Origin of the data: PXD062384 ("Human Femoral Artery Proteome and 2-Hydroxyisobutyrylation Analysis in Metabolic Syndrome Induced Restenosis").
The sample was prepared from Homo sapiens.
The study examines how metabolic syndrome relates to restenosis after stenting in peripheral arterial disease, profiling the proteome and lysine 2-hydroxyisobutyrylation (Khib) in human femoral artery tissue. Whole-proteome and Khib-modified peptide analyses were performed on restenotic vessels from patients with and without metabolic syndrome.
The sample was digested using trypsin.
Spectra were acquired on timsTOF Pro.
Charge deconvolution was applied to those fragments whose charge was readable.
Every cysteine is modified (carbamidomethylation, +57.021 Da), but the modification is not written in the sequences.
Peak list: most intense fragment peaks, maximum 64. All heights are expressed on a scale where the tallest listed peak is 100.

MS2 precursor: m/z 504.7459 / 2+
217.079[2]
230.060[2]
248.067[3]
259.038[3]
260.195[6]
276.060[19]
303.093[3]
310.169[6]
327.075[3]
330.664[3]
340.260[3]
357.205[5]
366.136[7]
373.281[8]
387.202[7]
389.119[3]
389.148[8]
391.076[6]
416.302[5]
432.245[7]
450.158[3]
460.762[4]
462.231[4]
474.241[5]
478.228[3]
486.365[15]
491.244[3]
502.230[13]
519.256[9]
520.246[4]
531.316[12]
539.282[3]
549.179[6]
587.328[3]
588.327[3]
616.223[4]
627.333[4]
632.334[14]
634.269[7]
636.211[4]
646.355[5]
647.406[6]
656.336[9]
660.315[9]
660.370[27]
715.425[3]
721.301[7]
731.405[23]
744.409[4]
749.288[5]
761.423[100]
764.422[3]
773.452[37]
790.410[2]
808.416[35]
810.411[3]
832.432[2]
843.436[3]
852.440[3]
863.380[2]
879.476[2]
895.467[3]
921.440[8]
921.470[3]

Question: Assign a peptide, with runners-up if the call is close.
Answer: SCN[Deamidated]CLLLK
Reliability: strong, 95%
Not ruled out: none close

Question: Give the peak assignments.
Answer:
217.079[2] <n/a>
230.060[2] <b2-H2O>
248.067[3] <b2>
259.038[3] <n/a>
260.195[6] <y2>
276.060[19] <n/a>
303.093[3] <n/a>
310.169[6] <n/a>
327.075[3] <n/a>
330.664[3] <n/a>
340.260[3] <internal LLL>
357.205[5] <n/a>
366.136[7] <n/a>
373.281[8] <y3>
387.202[7] <internal CLL>
389.119[3] <n/a>
389.148[8] <internal N[Deamidated]CL>
391.076[6] <n/a>
416.302[5] <n/a>
432.245[7] <n/a>
450.158[3] <n/a>
460.762[4] <n/a>
462.231[4] <n/a>
474.241[5] <n/a>
478.228[3] <n/a>
486.365[15] <y4>
491.244[3] <n/a>
502.230[13] <internal N[Deamidated]CLL>
519.256[9] <n/a>
520.246[4] <n/a>
531.316[12] <n/a>
539.282[3] <n/a>
549.179[6] <internal CN[Deamidated]CL>
587.328[3] <n/a>
588.327[3] <n/a>
616.223[4] <n/a>
627.333[4] <n/a>
632.334[14] <n/a>
634.269[7] <n/a>
636.211[4] <b5>
646.355[5] <n/a>
647.406[6] <n/a>
656.336[9] <n/a>
660.315[9] <n/a>
660.370[27] <n/a>
715.425[3] <n/a>
721.301[7] <a6>
731.405[23] <n/a>
744.409[4] <y6-NH3>
749.288[5] <b6>
761.423[100] <y6>
764.422[3] <n/a>
773.452[37] <n/a>
790.410[2] <n/a>
808.416[35] <n/a>
810.411[3] <n/a>
832.432[2] <n/a>
843.436[3] <n/a>
852.440[3] <n/a>
863.380[2] <n/a>
879.476[2] <n/a>
895.467[3] <n/a>
921.440[8] <y7>
921.470[3] <n/a>

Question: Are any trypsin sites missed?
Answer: Missed sites: 0.

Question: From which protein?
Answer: Alpha-enolase (ENO1, P06733), residues 336 to 343.